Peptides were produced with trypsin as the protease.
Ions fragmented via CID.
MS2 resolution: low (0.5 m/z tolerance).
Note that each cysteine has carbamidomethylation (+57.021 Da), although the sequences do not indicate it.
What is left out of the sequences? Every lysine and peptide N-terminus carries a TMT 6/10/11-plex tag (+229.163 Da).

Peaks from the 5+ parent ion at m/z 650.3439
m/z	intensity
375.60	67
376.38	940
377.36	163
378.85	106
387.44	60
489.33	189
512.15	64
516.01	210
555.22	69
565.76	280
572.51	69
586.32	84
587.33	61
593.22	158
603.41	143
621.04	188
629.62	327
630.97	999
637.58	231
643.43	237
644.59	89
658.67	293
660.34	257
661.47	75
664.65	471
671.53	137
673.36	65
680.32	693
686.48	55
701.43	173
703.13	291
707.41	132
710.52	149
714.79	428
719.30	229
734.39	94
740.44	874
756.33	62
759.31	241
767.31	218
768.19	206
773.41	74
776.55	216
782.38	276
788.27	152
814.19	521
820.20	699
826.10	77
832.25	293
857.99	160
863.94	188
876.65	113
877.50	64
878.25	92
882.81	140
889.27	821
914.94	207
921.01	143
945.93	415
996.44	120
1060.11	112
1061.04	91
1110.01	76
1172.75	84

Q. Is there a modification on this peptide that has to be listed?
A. None to report.

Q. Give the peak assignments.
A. 376.38 = y1+, 377.36 = y1+ M+1, 387.44 = y5++, 489.33 = y2+, 586.32 = y3-NH3+, 603.41 = y3+, 629.62 = y10++, 637.58 = b9++, 643.43 = y4-NH3+, 644.59 = y4-NH3+ M+1, 660.34 = y4+, 661.47 = y4+ M+1, 673.36 = b4+, 703.13 = b10++, 756.33 = y5-NH3+, 767.31 = b11++, 773.41 = y5+, 832.25 = b12++, 857.99 = y14++, 889.27 = b13++, 945.93 = b14++, 996.44 = b15++, 1060.11 = b16++, 1172.75 = b19-H2O++

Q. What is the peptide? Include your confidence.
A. ITNDAREDEMEENLTQVGSILGNLK
Match confidence: 99%
Alternative assignments: none close

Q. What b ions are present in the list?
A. b4, b9, b10, b11, b12, b13, b14, b15 and b16.

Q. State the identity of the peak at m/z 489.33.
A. m/z 489.33 is due to y2+, that is, the last 2 residues (LK), charge 1+.